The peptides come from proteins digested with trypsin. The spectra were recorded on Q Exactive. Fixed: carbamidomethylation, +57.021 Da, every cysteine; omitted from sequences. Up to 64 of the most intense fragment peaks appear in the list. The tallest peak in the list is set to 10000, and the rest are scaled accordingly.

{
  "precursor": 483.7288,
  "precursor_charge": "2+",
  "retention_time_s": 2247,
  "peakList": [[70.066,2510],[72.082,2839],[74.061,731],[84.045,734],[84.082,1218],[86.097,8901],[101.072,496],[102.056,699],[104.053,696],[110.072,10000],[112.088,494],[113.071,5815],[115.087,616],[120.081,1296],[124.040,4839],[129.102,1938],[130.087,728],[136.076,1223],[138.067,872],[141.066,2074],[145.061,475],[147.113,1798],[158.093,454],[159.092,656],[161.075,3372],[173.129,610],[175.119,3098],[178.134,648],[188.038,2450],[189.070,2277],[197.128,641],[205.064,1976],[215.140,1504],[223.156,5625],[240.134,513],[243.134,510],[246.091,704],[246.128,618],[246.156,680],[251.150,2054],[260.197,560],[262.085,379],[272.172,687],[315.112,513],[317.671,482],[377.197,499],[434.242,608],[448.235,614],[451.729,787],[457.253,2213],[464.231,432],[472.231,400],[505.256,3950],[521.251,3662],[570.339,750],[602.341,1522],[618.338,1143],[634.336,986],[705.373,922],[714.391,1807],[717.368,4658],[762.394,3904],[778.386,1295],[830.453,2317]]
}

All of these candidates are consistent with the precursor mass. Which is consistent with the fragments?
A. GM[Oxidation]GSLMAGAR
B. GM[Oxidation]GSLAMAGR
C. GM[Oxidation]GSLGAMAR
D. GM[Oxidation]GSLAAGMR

C, i.e. GM[Oxidation]GSLGAMAR.

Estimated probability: 98%
What each peak is: {"imm. L/I": 86.097, "y5": 505.256, "y8": 762.394, "y1": 175.119, "b2-CH4SO": 141.066, "b2": 205.064, "y6": 618.338, "y7": 705.373, "p-CH4SO^2": 451.729, "imm. M": 104.053, "y2": 246.156, "y4": 448.235, "y3": 377.197, "imm. R-NH3": 112.088, "y1-NH3": 158.093, "b3": 262.085}